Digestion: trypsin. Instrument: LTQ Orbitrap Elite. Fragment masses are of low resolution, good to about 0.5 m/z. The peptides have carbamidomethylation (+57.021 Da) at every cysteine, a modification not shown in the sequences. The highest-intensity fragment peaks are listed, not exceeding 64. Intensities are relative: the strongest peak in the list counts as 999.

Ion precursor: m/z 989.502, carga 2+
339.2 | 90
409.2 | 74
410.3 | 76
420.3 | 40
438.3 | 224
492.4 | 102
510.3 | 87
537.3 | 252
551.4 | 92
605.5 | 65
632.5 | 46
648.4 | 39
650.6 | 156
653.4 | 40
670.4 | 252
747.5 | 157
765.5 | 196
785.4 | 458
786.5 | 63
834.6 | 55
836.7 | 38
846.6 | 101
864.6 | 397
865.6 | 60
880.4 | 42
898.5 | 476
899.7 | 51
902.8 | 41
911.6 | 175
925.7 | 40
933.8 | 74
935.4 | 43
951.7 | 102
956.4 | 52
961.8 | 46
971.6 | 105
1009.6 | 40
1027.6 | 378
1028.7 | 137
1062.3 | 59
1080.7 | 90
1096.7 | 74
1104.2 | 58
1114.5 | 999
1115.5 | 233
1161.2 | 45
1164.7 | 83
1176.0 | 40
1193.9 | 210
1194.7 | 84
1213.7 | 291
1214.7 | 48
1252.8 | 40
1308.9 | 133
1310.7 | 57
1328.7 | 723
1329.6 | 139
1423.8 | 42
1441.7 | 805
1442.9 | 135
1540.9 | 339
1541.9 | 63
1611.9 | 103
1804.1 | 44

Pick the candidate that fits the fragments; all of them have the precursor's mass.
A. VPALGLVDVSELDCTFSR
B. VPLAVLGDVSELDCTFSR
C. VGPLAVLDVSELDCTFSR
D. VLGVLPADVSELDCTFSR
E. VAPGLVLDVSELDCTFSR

The answer is C, VGPLAVLDVSELDCTFSR. Matched fragment ions of the b and y series: 20 for A, 18 for B, 23 for C, 17 for D and 21 for E.

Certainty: 0.99
Assignments: 339.2 a(4)+ | 409.2 y(3)+ | 410.3 a(5)+ | 420.3 b(5)-H2O+ | 438.3 b(5)+ | 492.4 y(4)-H2O+ | 510.3 y(4)+ | 537.3 b(6)+ | 632.5 b(7)-H2O+ | 650.6 b(7)+ | 653.4 y(5)-NH3+ | 670.4 y(5)+ | 747.5 b(8)-H2O+ | 765.5 b(8)+ | 785.4 y(6)+ | 786.5 y(6)+ 13C | 846.6 b(9)-H2O+ | 864.6 b(9)+ | 865.6 b(9)+ 13C | 880.4 y(7)-H2O+ | 898.5 y(7)+ | 911.6 y(16)++ | 951.7 b(10)+ | 1009.6 y(8)-H2O+ | 1027.6 y(8)+ | 1028.7 y(8)+ 13C | 1080.7 b(11)+ | 1096.7 y(9)-H2O+ | 1114.5 y(9)+ | 1115.5 y(9)+ 13C | 1193.9 b(12)+ | 1194.7 b(12)+ 13C | 1213.7 y(10)+ | 1214.7 y(10)+ 13C | 1308.9 b(13)+ | 1310.7 y(11)-H2O+ | 1328.7 y(11)+ | 1329.6 y(11)+ 13C | 1423.8 y(12)-H2O+ | 1441.7 y(12)+ | 1442.9 y(12)+ 13C | 1540.9 y(13)+ | 1611.9 y(14)+